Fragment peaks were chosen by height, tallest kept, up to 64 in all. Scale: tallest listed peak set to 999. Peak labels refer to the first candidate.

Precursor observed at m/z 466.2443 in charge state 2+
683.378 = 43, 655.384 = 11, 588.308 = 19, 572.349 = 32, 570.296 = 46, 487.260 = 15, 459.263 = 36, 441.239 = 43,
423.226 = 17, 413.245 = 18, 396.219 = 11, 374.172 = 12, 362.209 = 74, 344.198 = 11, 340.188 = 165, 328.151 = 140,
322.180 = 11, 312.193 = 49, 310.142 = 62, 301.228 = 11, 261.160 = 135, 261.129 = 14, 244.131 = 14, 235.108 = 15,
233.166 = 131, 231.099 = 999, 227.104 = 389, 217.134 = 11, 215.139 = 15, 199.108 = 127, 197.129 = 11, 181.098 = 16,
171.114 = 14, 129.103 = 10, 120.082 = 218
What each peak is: 231.10 is y2 +PD, 261.16 is b2 +FL, 362.21 is b3 +T, 459.26 is b4 +P, 588.31 is b5 +E, 344.20 is b3-H2O, 570.30 is b5-H2O, 683.38 is b6-H2O, 233.17 is a2, 171.11 is internal-TP-CO, 181.10 is internal-TP-H2O, 197.13 is internal-LT-H2O, 199.11 is internal-TP, 215.14 is internal-LT, 227.10 is internal-PE, 310.14 is internal-TPE-H2O, 312.19 is internal-LTP, 322.18 is internal-PEI-H2O, 328.15 is internal-TPE, 340.19 is internal-PEI, 441.24 is internal-LTPE, 120.08 is Imm-F
Suggested sequence: FLTPEIPD
Reliability: firm
Molecular formula: C44H66N8O14; Theoretical neutral mass: 930.4698 Da; Intensity explained: 93%; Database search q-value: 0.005; Specificity: one end was not made by the enzyme; Order not shown by the fragments: F1-L2, P7-D8

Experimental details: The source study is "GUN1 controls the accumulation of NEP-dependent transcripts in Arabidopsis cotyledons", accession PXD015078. organism=Arabidopsis thaliana. Sample details: strain: Col-0; genotype: wild type; material: seedlings (cotyledons); treatment: none (no lincomycin); time: 6 days after sowing; extract: soluble protein fraction. Enzyme used for proteolysis: trypsin. The peptides were measured on Q Exactive.